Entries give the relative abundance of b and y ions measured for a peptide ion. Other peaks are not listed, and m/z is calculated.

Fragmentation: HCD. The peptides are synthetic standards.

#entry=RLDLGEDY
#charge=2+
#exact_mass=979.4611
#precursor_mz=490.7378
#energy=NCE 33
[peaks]
799.394; 100 [b7] / 684.367; 77 [b6] / 555.325; 40 [b5] / 498.303; 29 [b4] / 385.219; 47 [b3] / 297.108; 33 [y2] / 270.192; 3 [b2] / 182.081; 97 [y1]

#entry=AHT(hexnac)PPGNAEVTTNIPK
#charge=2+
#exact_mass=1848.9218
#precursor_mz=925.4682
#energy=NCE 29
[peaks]
1641.833; 5 [y14] / 1337.706; 55 [y13] / 1240.653; 12 [y12] / 1143.600; 2 [y11] / 972.536; 2 [y9] / 821.420; 7 [y14(2+)] / 673.388; 2 [y6] / 669.357; 100 [y13(2+)] /
620.830; 6 [y12(2+)] / 357.250; 2 [y3] / 244.166; 56 [y2] / 209.103; 74 [b2] / 147.113; 2 [y1]

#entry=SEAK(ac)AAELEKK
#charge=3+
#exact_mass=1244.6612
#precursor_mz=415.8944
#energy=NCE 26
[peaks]
958.557; 2 [y8] / 788.451; 61 [y7] / 729.341; 2 [b7] / 717.414; 27 [y6] / 646.377; 18 [y5] / 600.299; 3 [b6] / 579.822; 9 [y10(2+)] / 529.262; 9 [b5] /
517.334; 21 [y4] / 515.301; 100 [y9(2+)] / 479.782; 34 [y8(2+)] / 458.225; 8 [b4] / 404.250; 8 [y3] / 394.729; 10 [y7(2+)] / 359.211; 5 [y6(2+)] / 323.692; 1 [y5(2+)] /
288.119; 3 [b3] / 275.208; 18 [y2] / 265.134; 2 [b5(2+)] / 259.171; 5 [y4(2+)] / 217.082; 40 [b2] / 147.113; 8 [y1] / 138.108; 2 [y2(2+)]

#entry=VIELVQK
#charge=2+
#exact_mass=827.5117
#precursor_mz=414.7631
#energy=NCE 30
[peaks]
729.451; 33 [y6] / 616.366; 100 [y5] / 487.324; 24 [y4] / 455.286; 5 [b4] / 374.240; 25 [y3] / 365.229; 4 [y6(2+)] / 342.202; 16 [b3] / 275.171; 27 [y2] /
213.160; 27 [b2] / 147.113; 26 [y1]

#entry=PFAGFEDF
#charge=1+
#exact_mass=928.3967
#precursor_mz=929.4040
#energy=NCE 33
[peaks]
764.325; 22 [b7] / 685.283; 7 [y6] / 649.298; 21 [b6] / 557.224; 4 [y4] / 520.255; 18 [b5] / 410.156; 8 [y3] / 373.187; 66 [b4] / 316.166; 65 [b3] /
281.113; 13 [y2] / 245.128; 100 [b2] / 166.086; 17 [y1]

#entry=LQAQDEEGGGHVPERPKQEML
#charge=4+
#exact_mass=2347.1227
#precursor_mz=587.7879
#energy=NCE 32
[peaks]
1226.656; 5 [y10] / 1127.588; 46 [y9] / 1053.997; 2 [y19(2+)] / 1030.535; 1 [y8] / 1018.479; 2 [y18(2+)] / 954.449; 52 [y17(2+)] / 914.950; 1 [b17(2+)] / 901.492; 2 [y7] /
896.936; 17 [y16(2+)] / 850.903; 3 [b16(2+)] / 832.415; 23 [y15(2+)] / 767.893; 43 [y14(2+)] / 745.391; 5 [y6] / 739.683; 8 [b20(3+)] / 739.383; 9 [y13(2+)] / 710.872; 4 [y12(2+)] /
703.001; 14 [y19(3+)] / 685.315; 4 [b6] / 682.361; 4 [y11(2+)] / 679.322; 6 [y18(3+)] / 652.989; 1 [b18(3+)] / 636.635; 11 [y17(3+)] / 613.832; 7 [y10(2+)] / 598.293; 4 [y16(3+)] /
567.604; 1 [b16(3+)] / 564.298; 28 [y9(2+)] / 556.273; 6 [b5] / 555.279; 20 [y15(3+)] / 520.244; 3 [y4] / 512.265; 12 [y14(3+)] / 493.258; 3 [y13(3+)] / 451.250; 1 [y7(2+)] /
441.246; 3 [b4] / 313.187; 17 [b3] / 263.142; 12 [y2] / 242.150; 100 [b2] / 132.102; 18 [y1]